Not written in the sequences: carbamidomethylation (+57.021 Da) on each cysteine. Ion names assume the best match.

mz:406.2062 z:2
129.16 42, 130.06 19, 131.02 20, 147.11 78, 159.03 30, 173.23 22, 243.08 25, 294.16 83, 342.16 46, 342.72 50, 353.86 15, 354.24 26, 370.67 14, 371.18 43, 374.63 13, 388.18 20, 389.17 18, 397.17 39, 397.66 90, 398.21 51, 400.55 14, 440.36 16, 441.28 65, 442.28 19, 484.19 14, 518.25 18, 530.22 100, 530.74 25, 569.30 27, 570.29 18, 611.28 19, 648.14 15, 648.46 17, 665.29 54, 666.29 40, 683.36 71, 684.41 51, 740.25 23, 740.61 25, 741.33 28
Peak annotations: 147.11 y1, 294.16 y2, 441.28 y3, 569.30 y4, 683.36 y5, 342.16 y5^2, 740.25 y6, 370.67 y6^2, 129.16 b2, 243.08 b3, 371.18 b4, 518.25 b5, 665.29 b6, 354.24 b4-NH3, 397.17 precursor-H2O^2, 442.28 y3 13C
Best hit: AGNQFFK, probability 0.99
Mods: none; Formula: C38H54N10O10; Theoretical neutral mass: 810.4024 Da; Matched intensity: 48%; Cleavages seen: 6 of 6; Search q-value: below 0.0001; Protein match: ABC transporter domain-containing protein (AB1Y20_013293, A0AB34IN09); Precursor neutral mass: 810.398 Da; Order taken from the database: none

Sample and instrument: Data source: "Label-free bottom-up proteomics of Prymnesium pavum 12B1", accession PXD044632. The biological source of the sample is Prymnesium parvum. Digestion was done with trypsin. Acquired on Orbitrap Fusion with CID. Fragment masses are of low resolution, good to about 0.5 m/z.